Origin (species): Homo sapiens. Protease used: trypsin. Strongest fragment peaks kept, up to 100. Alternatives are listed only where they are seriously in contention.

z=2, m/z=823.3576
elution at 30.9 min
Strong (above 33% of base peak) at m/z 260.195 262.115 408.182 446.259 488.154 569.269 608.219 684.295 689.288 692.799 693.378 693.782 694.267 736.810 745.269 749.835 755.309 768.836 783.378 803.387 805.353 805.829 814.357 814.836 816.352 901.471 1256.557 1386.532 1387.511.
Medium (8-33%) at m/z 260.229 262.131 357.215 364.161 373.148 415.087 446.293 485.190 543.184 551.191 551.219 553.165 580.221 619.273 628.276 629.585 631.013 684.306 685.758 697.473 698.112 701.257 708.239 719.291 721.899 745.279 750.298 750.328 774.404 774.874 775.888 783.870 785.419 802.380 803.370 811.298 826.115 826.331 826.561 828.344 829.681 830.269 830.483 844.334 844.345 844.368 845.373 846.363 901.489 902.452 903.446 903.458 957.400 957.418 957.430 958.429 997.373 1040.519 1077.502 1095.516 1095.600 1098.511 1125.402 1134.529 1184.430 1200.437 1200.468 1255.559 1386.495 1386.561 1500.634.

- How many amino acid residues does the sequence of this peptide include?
  Residue count: 13.

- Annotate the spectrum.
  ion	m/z
y2+	260.195
b2+	262.115
y3-H2O+	357.215
b3-H2O+	373.148
y4+	446.259
int. LY(ph)AD	543.184
b4+	551.191
a5+	580.221
b5+	608.219
y10-H2O++	619.273
y10++	628.276
y11-NH3++	684.295
y5+	689.288
y11++	692.799
b6+	745.269
y12++	749.835
b12++	750.298
y6+	802.380
precursor-H2O++	814.357
precursor-NH3++	814.836
b7-H2O+	826.331
b7+	844.345
b8+	957.430
y9-H2O+	1077.502
y9+	1095.516
b9+	1200.468
y10+	1255.559
b11+	1386.532

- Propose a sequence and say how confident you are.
  #1 FNEC(cam)GHVLY(ph)ADIK	99%

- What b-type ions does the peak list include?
  b2, b4, b5, b6, b7, b8, b9, b11 and b12.